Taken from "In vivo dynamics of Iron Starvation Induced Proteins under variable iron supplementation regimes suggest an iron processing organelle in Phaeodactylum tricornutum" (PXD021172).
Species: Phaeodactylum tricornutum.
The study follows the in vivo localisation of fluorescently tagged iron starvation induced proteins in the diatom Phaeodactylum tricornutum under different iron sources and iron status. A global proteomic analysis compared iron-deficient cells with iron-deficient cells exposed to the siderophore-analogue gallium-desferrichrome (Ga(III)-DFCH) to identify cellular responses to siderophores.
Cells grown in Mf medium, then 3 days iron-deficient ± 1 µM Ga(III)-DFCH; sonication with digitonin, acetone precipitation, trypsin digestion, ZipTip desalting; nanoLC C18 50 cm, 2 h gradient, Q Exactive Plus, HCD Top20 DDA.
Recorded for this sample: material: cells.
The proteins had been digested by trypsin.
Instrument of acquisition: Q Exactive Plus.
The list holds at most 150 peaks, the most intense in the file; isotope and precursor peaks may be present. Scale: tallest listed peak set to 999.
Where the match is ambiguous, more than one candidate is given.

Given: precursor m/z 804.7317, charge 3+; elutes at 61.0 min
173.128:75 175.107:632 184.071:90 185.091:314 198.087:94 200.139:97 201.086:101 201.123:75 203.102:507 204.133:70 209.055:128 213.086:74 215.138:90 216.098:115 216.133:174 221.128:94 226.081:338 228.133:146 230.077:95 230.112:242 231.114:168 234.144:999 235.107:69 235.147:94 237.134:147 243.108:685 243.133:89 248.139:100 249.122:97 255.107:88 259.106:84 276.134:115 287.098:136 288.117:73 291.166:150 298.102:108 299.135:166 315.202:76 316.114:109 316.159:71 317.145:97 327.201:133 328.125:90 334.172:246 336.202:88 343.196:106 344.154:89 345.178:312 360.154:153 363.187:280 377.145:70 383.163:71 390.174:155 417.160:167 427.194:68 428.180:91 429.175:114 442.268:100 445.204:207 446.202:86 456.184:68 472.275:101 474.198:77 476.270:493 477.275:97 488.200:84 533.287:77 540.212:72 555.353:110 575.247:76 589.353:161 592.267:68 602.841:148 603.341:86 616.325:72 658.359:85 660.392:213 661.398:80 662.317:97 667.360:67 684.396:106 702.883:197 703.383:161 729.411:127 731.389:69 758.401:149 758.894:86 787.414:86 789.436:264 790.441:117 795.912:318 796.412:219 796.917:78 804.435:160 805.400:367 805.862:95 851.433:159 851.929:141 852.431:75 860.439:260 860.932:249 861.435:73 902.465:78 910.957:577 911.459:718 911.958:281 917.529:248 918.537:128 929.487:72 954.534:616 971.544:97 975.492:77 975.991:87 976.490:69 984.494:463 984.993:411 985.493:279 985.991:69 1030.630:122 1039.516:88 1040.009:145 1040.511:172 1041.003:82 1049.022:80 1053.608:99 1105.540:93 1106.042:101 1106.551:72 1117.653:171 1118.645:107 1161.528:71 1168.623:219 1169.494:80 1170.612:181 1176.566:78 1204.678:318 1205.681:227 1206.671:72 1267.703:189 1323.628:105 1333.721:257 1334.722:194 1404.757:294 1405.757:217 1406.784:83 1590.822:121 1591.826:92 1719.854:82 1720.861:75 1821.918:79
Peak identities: 234.144 [y2 +SK] | 363.187 [y3 +E] | 476.270 [y4 +L] | 589.353 [y5 +I] | 660.392 [y6 +A] | 789.436 [y7 +E] | 917.529 [y8 +K] | 1117.653 [y10 +SL] | 1204.678 [y11 +S] | 602.841 [y11^2] | 1333.721 [y12 +E] | 667.360 [y12^2] | 1404.757 [y13 +A] | 702.883 [y13^2] | 1590.822 [y14 +E[Carbamidomethyl]] | 795.912 [y14^2] | 1719.854 [y15 +E] | 860.439 [y15^2] | 910.957 [y16^2 +T] | 984.494 [y17^2 +F] | 1105.540 [y19^2 +NQ] | 203.102 [b2 +TT] | 317.145 [b3 +N] | 445.204 [b4 +Q] | 592.267 [b5 +F] | 216.133 [y2-H2O] | 345.178 [y3-H2O] | 658.359 [y12-H2O^2] | 851.433 [y15-H2O^2] | 975.492 [y17-H2O^2] | 1039.516 [y18-H2O^2] | 1040.009 [y18-NH3^2] | 185.091 [b2-H2O] | 299.135 [b3-H2O] | 427.194 [b4-H2O] | 428.180 [b4-NH3] | 575.247 [b5-NH3] | 175.107 [a2] | 173.128 [int(SL-CO)] | 198.087 [int(TN-H2O)] | 201.086 [int(AE)] | 201.123 [int(SL)] | 215.138 [int(LE-CO)] | 216.098 [int(TN)] | 221.128 [int(FT-CO)] | 231.114 [int(FT-H2O)] | 243.108 [int(NQ)] | 243.133 [int(LE)] | 248.139 [int(QF-CO)] | 249.122 [int(FT)] | 276.134 [int(QF)] | 288.117 [int(AES)] | 298.102 [int(EE[Carbamidomethyl]-H2O)] | 316.114 [int(EE[Carbamidomethyl])] | 344.154 [int(TNQ)] | 390.174 [int(NQF)] | 417.160 [int(TEE[Carbamidomethyl])] | 442.268 [int(LKEA)] | 488.200 [int(TEE[Carbamidomethyl]A)] | 235.147 [y2 M+1] | 477.275 [y4 M+1] | 603.341 [y11^2 M+1] | 661.398 [y6 M+1] | 703.383 [y13^2 M+1] | 790.441 [y7 M+1] | 796.412 [y14^2 M+1] | 796.917 [y14^2 M+2] | 851.929 [y15-H2O^2 M+1] | 852.431 [y15-H2O^2 M+2] | 911.459 [y16^2 M+1] | 911.958 [y16^2 M+2] | 918.537 [y8 M+1] | 975.991 [y17-H2O^2 M+1] | 976.490 [y17-H2O^2 M+2] | 984.993 [y17^2 M+1] | 985.493 [y17^2 M+2] | 985.991 [y17^2 M+3] | 1040.511 [y18-NH3^2 M+1] | 1106.042 [y19^2 M+1] | 1106.551 [y19^2 M+2] | 1205.681 [y11 M+1] | 1334.722 [y12 M+1] | 1405.757 [y13 M+1] | 1591.826 [y14 M+1] | 1720.861 [y15 M+1]
Proposed sequence: TTNQFTEE[Carbamidomethyl]AESSLKEAILESK
Match confidence: strong, 90%
Modifications: carbamidomethylation on E8
Chemical formula: C102H166N26O41
Calculated monoisotopic mass: 2411.1704 Da
Error: +1.2 ppm
Bond coverage: 17 of 20
Species: Phaeodactylum tricornutum
Residues whose order the peaks leave open: S12-L13, S20-K21